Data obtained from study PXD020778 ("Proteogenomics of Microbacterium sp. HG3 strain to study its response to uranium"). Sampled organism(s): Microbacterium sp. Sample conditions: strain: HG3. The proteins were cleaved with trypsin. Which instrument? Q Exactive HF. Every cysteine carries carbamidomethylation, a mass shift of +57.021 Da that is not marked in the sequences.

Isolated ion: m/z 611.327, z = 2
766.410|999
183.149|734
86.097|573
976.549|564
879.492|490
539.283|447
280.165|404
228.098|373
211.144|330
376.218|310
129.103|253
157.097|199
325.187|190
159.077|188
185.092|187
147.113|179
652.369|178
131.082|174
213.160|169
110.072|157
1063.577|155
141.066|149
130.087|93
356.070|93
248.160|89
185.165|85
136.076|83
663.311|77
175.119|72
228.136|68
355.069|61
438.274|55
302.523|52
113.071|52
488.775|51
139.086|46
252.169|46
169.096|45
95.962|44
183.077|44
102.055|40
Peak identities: 86.097 L/I immonium; 129.103 y1-18; 130.087 y1-17; 131.082 a2; 136.076 Y immonium; 141.066 b2-18; 147.113 y1; 157.097 SP-28 internal; 159.077 b2; 183.149 PI-28 internal; 185.092 SP internal; 211.144 PI internal; 228.098 b3-18; 228.136 IN internal; 248.160 y2; 325.187 PIN internal; 376.218 y4; 438.274 PINL internal; 488.775 y9^2; 539.283 y5; 652.369 y6; 766.410 y7; 879.492 y8; 976.549 y9; 1063.577 y10
Suggested sequence: ASSPINLYGATK - confident
Modified residues: none
Elemental formula: C54H88N14O18
Intensity explained: 83%
Bond coverage: 9 of 11
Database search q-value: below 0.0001
Neutral mass: 1220.639 Da